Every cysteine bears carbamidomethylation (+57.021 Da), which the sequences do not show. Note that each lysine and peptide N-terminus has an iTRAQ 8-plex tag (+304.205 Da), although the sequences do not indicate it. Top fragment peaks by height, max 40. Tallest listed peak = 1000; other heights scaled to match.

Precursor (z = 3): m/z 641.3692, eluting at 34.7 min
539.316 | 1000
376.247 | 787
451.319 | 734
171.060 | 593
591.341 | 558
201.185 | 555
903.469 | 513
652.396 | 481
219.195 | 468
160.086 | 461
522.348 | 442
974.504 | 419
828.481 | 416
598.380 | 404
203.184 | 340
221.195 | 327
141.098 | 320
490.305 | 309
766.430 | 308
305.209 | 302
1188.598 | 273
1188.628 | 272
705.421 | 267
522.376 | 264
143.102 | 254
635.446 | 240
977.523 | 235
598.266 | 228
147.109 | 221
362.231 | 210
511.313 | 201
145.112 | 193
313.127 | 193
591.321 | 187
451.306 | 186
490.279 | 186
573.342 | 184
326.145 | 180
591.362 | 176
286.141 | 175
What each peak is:
- y1 +K, 451.32
- y2 +F, 598.38
- y4 +TE, 828.48
- b1 +A, 376.25
- b2 +Y, 539.32
- b3 +L, 652.40
- b4 +N, 766.43
- b6-H2O, 977.52
- a2, 511.31
Top hit: AYLNQTVTEFK
Confidence: near certain
Modifications: only the fixed ones
Elemental formula: C74[13C]14H140N20[15N]2O25
Precursor error: +4.5 ppm
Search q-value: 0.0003
Organism: Mus musculus
Precursor neutral mass: 1921.086 Da

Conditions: Origin (species): Mus musculus. Recorded for this sample: material: cultured fibroblast cells; time: 24 h treatment; medium: DMEM with 10% fetal bovine serum; mixed in run: normal NIH-3T3 and Ras-transformed NIH-3T3 cells treated with vehicle (DMSO), geldanamycin, PU-H71 or pochoxime A. Digestion was done with trypsin. Analysis was carried out on TripleTOF 5600.